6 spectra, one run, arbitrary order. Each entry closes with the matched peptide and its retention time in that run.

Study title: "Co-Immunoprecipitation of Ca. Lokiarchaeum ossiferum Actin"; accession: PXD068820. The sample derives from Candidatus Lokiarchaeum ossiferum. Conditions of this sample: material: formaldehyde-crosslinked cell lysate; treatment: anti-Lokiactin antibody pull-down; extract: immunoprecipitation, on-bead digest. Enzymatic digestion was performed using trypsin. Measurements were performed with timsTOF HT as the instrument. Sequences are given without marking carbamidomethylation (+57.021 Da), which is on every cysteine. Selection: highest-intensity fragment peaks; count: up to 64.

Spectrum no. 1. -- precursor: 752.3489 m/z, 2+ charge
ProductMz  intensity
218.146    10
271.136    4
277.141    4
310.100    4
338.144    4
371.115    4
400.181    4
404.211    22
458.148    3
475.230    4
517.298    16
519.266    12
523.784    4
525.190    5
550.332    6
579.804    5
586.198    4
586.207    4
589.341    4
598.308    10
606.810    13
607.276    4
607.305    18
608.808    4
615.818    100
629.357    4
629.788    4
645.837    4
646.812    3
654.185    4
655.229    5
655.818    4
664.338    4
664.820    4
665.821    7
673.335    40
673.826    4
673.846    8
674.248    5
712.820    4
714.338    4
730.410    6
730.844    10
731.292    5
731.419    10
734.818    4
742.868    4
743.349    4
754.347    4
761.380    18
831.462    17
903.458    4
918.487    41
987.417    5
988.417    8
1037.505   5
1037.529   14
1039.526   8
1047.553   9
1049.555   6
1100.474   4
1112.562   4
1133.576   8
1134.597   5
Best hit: (+43.01)-DDPSQSTNVLGEAK [85%]
Annotation:
218.146  y2
404.211  y4
517.298  y5
730.410  y7
831.462  y8
918.487  y9
523.784  y10 2+
1133.576  y11
615.818  y12 2+
673.335  y13 2+
371.115  b3
458.148  b4
586.207  b5
987.417  b9
1100.474  b10
606.810  y12-H2O 2+
607.305  y12-NH3 2+
664.338  y13-H2O 2+
664.820  y13-NH3 2+
655.229  b6-H2O
743.349  p-H2O 2+
400.181  internal PSQS
RT: 32.9 min

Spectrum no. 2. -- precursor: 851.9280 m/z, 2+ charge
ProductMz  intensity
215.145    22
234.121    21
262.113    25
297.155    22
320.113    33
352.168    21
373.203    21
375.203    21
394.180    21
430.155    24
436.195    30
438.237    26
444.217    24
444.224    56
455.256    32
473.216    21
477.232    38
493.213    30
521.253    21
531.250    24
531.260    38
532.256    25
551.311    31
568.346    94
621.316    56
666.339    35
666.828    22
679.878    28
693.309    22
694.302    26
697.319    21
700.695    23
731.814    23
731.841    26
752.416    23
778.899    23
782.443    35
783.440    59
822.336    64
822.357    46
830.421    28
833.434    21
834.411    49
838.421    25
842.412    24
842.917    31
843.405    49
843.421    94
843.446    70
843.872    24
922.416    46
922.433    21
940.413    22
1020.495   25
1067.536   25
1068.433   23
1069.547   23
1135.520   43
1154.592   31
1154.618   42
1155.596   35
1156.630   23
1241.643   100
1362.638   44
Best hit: QLVNLDVVESESQDK [99%]
Annotation:
477.232  y4
693.309  y6
822.357  y7
1020.495  y9
1135.520  y10
1362.638  y12
455.256  b4
568.346  b5
782.443  b7
778.899  y14-H2O 2+
438.237  b4-NH3
551.311  b5-NH3
666.339  b6-NH3
842.917  p-H2O 2+
843.421  p-NH3 2+
RT: 44.1 min

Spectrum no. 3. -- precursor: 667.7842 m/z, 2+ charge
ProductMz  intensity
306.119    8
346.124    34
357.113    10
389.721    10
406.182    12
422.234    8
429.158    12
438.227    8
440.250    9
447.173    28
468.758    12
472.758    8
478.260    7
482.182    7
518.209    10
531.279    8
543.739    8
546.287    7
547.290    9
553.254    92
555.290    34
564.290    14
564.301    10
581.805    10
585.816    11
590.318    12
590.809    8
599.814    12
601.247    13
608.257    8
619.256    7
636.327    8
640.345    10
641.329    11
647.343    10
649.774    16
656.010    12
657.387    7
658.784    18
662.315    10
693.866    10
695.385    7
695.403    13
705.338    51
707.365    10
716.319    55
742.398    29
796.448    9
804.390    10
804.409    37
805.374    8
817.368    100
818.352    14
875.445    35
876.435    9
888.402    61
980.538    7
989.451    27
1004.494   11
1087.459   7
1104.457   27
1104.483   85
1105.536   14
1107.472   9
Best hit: TEDTATYFCAR [99%]
Annotation:
406.182  y3
553.254  y4
716.319  y5
817.368  y6
888.402  y7
989.451  y8
1104.483  y9
346.124  b3
447.173  b4
518.209  b5
619.256  b6
1087.459  y9-NH3
543.739  y9-H2O 2+
608.257  y10-H2O 2+
429.158  b4-H2O
601.247  b6-H2O
658.784  p-H2O 2+
RT: 31.0 min

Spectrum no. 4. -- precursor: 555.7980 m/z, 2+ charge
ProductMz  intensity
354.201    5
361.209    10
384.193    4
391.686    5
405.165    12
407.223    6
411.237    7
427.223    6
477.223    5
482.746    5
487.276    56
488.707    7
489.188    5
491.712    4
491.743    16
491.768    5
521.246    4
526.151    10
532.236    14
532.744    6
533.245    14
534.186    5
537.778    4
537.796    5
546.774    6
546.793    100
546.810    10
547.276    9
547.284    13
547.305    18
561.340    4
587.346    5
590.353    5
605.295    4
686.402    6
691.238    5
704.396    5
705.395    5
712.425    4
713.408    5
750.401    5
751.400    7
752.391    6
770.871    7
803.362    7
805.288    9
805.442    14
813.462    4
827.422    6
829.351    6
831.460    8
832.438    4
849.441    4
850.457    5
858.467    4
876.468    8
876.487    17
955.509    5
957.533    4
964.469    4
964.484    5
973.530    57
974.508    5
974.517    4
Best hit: HPATNTKVDK [99%]
Annotation:
361.209  y3
590.353  y5
704.396  y6
805.442  y7
876.487  y8
973.530  y9
487.276  y9 2+
521.246  b5
750.401  b7
964.484  b9
482.746  b9 2+
858.467  y8-H2O
955.509  y9-H2O
831.460  b8-H2O
832.438  b8-NH3
546.793  p-H2O 2+
547.284  p-NH3 2+
RT: 9.5 min

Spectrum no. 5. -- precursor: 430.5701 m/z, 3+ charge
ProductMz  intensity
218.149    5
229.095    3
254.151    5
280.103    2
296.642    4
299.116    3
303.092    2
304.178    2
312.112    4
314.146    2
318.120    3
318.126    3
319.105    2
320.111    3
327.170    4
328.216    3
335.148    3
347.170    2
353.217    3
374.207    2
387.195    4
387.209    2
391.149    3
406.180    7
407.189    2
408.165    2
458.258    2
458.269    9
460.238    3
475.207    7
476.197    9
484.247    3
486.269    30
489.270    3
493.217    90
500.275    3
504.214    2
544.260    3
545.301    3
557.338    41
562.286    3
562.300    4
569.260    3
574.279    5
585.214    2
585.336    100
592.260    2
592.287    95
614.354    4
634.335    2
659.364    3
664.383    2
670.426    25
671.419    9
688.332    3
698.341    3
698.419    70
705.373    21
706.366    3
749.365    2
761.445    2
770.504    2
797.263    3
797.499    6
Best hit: TREVVIVSACR [99%]
Annotation:
335.148  y2
406.180  y3
493.217  y4
592.287  y5
296.642  y5 2+
705.373  y6
387.195  b3
486.269  b4
585.336  b5
698.419  b6
797.499  b7
318.120  y2-NH3
475.207  y4-H2O
476.197  y4-NH3
574.279  y5-H2O
688.332  y6-NH3
458.269  a4
557.338  a5
670.426  a6
319.105  internal SAC
RT: 26.4 min

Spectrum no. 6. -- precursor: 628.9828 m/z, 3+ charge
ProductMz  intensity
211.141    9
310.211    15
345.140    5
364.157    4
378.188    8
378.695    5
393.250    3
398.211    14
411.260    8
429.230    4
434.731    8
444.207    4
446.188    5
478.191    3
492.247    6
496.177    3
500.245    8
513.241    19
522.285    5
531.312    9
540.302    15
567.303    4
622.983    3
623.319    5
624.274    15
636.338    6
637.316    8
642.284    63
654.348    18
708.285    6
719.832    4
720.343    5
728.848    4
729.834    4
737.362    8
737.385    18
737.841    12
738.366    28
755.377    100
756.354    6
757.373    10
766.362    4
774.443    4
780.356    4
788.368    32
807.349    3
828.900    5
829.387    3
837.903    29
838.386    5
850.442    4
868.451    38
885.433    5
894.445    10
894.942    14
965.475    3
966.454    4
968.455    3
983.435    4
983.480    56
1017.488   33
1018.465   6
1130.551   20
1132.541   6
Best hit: PLVTENTFDLIEDHNK [99%]
Annotation:
398.211  y3
513.241  y4
642.284  y5
378.188  y6 2+
868.451  y7
434.731  y7 2+
983.480  y8
492.247  y8 2+
737.841  y12 2+
788.368  y13 2+
837.903  y14 2+
894.445  y15 2+
211.141  b2
310.211  b3
411.260  b4
540.302  b5
654.348  b6
1017.488  b9
624.274  y5-H2O
737.362  y6-H2O
850.442  y7-H2O
965.475  y8-H2O
966.454  y8-NH3
828.900  y14-H2O 2+
829.387  y14-NH3 2+
393.250  b4-H2O
636.338  b6-H2O
637.316  b6-NH3
737.385  b7-H2O
738.366  b7-NH3
885.433  b8-NH3
622.983  p-H2O 3+
345.140  internal TEN
444.207  internal VTEN
446.188  internal TENT
478.191  internal NTFD
496.177  internal EDHN
623.319  p-H2O 3+ iso1
894.942  y15 2+ iso1
RT: 47.6 min